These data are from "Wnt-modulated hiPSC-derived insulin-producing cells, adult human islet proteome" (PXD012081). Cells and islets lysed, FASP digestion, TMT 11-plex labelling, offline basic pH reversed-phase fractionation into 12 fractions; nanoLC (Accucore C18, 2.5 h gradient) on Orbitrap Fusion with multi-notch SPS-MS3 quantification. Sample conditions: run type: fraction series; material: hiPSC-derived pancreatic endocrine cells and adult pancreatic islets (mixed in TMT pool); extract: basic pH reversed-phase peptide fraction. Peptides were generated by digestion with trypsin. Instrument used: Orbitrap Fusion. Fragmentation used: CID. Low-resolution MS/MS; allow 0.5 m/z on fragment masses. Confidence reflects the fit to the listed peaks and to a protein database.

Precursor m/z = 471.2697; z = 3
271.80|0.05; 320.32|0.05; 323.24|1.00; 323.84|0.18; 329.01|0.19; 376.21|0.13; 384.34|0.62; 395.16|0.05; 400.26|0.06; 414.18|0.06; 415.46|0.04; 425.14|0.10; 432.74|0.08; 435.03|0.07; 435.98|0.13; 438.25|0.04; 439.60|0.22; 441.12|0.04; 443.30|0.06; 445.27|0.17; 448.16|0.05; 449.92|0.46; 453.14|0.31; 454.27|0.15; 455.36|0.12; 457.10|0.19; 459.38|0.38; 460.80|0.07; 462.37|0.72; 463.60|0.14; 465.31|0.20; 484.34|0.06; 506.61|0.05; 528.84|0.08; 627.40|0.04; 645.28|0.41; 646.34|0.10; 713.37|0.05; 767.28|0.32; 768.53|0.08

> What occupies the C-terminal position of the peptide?
K (lysine).

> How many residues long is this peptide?
Number of residues: 9.

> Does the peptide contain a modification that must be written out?
Yes, the peptide has a TMT 6/10/11-plex tag on the N-terminus and a TMT 6/10/11-plex tag on K9.

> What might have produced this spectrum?
[TMT6plex]-SQPPQPGDK[TMT6plex]
Certainty: 0.98
Next best: none close

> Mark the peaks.
320.32 → b4^2
323.24 → y4^2
376.21 → y1
384.34 → b5^2
432.74 → b6^2
435.98 → y6^2
445.27 → b2
465.31 → prec-18^3
484.34 → y7^2
645.28 → y4
646.34 → y4 13C
767.28 → b5

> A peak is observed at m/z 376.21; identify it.
What appears at m/z 376.21 is y1, namely the last residue (K), charge 1+.

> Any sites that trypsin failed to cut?
There are none.

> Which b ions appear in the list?
b2, b4, b5 and b6.

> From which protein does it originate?
Disheveled-associated activator of morphogenesis 1 (DAAM1, Q9Y4D1), residues 915 to 923.